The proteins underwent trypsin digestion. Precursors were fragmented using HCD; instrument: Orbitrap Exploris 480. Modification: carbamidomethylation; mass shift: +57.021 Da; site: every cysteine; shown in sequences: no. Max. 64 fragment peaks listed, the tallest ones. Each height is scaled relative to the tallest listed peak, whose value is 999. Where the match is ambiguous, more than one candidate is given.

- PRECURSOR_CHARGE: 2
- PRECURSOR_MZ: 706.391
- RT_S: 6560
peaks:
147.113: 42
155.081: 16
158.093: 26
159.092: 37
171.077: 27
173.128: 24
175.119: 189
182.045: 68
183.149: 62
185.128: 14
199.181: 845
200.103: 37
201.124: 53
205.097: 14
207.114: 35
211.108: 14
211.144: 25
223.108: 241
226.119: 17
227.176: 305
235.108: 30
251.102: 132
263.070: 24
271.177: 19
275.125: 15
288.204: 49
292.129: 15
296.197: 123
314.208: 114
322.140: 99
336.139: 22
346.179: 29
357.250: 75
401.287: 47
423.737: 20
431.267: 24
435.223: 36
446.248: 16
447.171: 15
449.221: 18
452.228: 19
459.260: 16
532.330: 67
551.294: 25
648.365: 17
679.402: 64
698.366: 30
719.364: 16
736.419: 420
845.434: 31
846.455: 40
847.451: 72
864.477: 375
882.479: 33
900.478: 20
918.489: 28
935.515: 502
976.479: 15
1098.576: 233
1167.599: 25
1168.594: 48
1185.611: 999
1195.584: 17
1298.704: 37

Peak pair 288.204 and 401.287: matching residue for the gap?
Observed difference: 113.083. Matching residue: leucine or isoleucine (L/I). Residue mass: 113.084.

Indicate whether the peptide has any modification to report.
The answer is no.

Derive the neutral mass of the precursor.
The neutral mass is 1410.767 Da, from (m/z − 1.00728) × 2.

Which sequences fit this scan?
LISYAQGFMLLR (near certain, 99%)

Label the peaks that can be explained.
y10 = 1185.611; a2 = 199.181; y8 = 935.515; y6 = 736.419; y7 = 864.477; b2 = 227.176; int SY-28 = 223.108; y9 = 1098.576; y1 = 175.119; int SY = 251.102; b3-18 = 296.197; b3 = 314.208; int SYA = 322.140; y7-17 = 847.451; y4 = 532.330; y5 = 679.402; int IS = 201.124; y2 = 288.204; y10-17 = 1168.594; y3 = 401.287; y11 = 1298.704; int AQ = 200.103; int ISYA = 435.223; int YA-28 = 207.114; int YA = 235.108; y8-17 = 918.489; y1-17 = 158.093; y10-18 = 1167.599; int IS-28 = 173.128; int GFM = 336.139; y2-17 = 271.177; int GFML = 449.221; b4-18 = 459.260; int GF = 205.097

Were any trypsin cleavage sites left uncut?
No, none.

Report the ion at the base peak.
The signal at m/z 1185.611 corresponds to y10, namely the last 10 residues (SYAQGFMLLR), charge 1+.

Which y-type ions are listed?
y1, y2, y3, y4, y5, y6, y7, y8, y9, y10 and y11.

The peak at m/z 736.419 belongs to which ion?
m/z 736.419: y6, the last 6 residues (GFMLLR), charge 1+.